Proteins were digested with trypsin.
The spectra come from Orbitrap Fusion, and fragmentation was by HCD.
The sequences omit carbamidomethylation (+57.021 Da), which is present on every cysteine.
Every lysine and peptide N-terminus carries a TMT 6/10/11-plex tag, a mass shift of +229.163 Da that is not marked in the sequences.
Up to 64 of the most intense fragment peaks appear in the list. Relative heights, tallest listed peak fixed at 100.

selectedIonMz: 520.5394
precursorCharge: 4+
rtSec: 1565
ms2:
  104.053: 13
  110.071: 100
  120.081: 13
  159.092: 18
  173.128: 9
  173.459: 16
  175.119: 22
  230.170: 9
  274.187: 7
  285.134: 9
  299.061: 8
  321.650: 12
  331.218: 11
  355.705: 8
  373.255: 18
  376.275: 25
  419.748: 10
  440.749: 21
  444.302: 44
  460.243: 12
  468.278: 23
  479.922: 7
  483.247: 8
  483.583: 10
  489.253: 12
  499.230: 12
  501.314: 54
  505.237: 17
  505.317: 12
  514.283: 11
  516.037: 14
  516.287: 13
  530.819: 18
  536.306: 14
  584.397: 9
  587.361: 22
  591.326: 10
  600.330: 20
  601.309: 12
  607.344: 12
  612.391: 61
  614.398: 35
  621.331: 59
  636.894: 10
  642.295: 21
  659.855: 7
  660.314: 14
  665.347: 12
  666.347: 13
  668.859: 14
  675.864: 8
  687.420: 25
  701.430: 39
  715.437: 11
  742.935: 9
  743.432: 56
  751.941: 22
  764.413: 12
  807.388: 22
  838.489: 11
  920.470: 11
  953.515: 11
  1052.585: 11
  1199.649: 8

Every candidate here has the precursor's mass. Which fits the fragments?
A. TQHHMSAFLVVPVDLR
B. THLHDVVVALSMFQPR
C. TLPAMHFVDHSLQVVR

Answer: C

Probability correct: 0.99
Peaks accounted for:
mz,ion
175.119,y_1
274.187,y_2
373.255,y_3
501.314,y_4
614.398,y_5
701.430,y_6
838.489,y_7
419.748,y_7 2+
953.515,y_8
1052.585,y_9
1199.649,y_10
600.330,y_10 2+
668.859,y_11 2+
331.218,b_1
444.302,b_2
612.391,b_4
743.432,b_5
440.749,b_6 2+
514.283,b_7 2+
621.331,b_9 2+
460.243,b_10 3+
489.253,b_11 3+
591.326,y_10-H2O 2+
659.855,y_11-H2O 2+
584.397,a_4
715.437,a_5
516.037,p-H2O 4+
516.287,p-NH3 4+
285.134,HF internal
499.230,HFVD internal
104.053,immonium M
110.071,immonium H
120.081,immonium F
230.170,whole tag